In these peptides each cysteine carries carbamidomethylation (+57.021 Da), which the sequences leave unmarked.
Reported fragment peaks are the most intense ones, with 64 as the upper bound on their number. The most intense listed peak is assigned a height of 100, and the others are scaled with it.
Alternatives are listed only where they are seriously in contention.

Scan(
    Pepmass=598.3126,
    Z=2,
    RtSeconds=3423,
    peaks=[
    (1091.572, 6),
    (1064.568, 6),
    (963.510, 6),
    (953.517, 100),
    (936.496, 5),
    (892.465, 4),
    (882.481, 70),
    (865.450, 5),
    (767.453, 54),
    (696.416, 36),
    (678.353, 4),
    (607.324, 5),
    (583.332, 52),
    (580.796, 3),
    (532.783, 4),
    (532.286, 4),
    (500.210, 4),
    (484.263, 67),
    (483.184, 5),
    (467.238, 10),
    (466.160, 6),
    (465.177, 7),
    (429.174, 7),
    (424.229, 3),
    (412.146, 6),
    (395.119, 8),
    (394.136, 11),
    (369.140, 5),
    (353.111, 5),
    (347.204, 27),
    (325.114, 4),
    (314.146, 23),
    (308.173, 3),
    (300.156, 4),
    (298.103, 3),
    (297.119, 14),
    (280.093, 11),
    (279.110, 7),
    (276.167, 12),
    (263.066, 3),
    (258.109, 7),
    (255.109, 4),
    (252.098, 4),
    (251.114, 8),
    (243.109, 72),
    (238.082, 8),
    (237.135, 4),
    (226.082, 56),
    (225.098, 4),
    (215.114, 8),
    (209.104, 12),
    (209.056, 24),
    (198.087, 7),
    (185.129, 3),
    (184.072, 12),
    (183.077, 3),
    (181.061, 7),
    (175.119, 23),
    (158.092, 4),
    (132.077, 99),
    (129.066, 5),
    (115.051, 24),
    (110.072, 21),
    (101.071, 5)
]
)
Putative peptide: NQADALVHATR
Posterior probability: 0.99
Modified residues: none; Formula: C49H82N18O17; Intensity explained: 70%; Bond coverage: 9 of 10; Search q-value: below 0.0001; Source protein: Chaperone protein DnaK (dnaK, Q7WGI4); Location: 538-548; Stretches of unproven order: N1-Q2
Matched peaks:
101.071  imm. Q
110.072  imm. H
158.092  y1-NH3
175.119  y1
185.129  internal AL
209.104  internal HA
215.114  a2
225.098  b2-H2O
226.082  b2-NH3
237.135  internal VH
243.109  b2
258.109  internal ADA
276.167  y2
297.119  b3-NH3
300.156  internal DAL
308.173  internal VHA
314.146  b3
347.204  y3
412.146  b4-NH3
429.174  b4
467.238  y4-NH3
483.184  b5-NH3
484.263  y4
500.210  b5
532.286  y10-H2O++
532.783  y10-NH3++
583.332  y5
696.416  y6
767.453  y7
865.450  y8-NH3
882.481  y8
936.496  y9-NH3
953.517  y9

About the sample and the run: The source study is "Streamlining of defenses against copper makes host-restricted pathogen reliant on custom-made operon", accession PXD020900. Source species: Bordetella bronchiseptica. Experimental condition: material: cells; medium: Stainer-Scholte medium. Peptides were generated by digestion with trypsin. Acquisition instrument: Q Exactive.